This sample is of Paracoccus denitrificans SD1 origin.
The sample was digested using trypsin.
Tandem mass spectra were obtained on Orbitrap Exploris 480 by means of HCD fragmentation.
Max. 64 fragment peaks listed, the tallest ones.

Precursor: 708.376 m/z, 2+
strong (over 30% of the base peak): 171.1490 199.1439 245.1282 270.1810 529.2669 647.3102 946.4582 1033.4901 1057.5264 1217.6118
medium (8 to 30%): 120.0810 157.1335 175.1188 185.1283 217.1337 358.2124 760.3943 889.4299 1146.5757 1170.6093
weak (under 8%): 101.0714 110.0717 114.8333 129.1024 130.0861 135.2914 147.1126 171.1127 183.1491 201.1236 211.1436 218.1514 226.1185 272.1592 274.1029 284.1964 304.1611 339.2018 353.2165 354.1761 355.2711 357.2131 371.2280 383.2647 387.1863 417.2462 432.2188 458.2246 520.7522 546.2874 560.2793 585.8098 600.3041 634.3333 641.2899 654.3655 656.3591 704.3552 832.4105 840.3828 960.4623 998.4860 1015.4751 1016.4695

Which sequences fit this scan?
#1 VVALSGELSQQER | 0.99

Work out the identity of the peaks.
175.1188: y1
304.1611: y2
432.2188: y3
560.2793: y4
647.3102: y5
760.3943: y6
889.4299: y7
946.4582: y8
1033.4901: y9
1146.5757: y10
1217.6118: y11
199.1439: b2
270.1810: b3
383.2647: b4
656.3591: b7
1015.4751: y9-H2O
1016.4695: y9-NH3
600.3041: y11-H2O(2+)
171.1490: a2
355.2711: a4
157.1335: AL-CO internal
171.1127: VA internal
185.1283: AL internal
201.1236: LS internal
272.1592: ALS internal
274.1029: SGE internal
284.1964: VAL internal
371.2280: VALS internal
387.1863: LSGE internal
458.2246: ELSQ internal
101.0714: imm Q
Another precursor seems to contribute: FPLPQQSAEAQAK, charge 2, m/z 707.87; its peaks: y1 147.1126, y2 218.1514, b2 245.1282, b3 358.2124, y4 417.2462, y5 546.2874, y7 704.3552, y8 832.4105, y10 1057.5264, y11 1170.6093